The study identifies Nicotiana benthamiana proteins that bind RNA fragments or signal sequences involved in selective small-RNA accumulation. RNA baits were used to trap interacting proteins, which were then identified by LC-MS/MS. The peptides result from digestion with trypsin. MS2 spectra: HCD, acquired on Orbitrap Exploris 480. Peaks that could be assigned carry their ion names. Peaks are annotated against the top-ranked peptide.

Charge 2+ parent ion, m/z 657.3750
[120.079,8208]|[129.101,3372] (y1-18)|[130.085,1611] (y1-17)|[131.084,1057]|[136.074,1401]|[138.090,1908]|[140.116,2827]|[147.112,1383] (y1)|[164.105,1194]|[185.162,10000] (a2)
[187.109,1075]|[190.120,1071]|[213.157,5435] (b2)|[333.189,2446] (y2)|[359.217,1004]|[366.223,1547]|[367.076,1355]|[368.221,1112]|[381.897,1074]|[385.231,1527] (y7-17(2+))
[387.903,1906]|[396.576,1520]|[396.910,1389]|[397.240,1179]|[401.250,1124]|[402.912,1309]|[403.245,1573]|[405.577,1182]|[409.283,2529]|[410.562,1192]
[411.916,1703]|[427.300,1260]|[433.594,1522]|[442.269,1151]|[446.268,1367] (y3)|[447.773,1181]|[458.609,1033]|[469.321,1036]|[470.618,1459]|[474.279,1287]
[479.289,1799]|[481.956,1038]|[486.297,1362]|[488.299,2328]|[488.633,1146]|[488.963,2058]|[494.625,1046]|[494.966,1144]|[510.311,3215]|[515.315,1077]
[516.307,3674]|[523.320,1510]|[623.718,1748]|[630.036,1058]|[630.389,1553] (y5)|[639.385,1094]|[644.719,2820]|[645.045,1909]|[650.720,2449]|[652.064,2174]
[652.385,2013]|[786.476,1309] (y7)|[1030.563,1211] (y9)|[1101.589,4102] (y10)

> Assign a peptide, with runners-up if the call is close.
IVADEGVLALWK
Match probability: 99%

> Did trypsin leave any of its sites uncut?
No.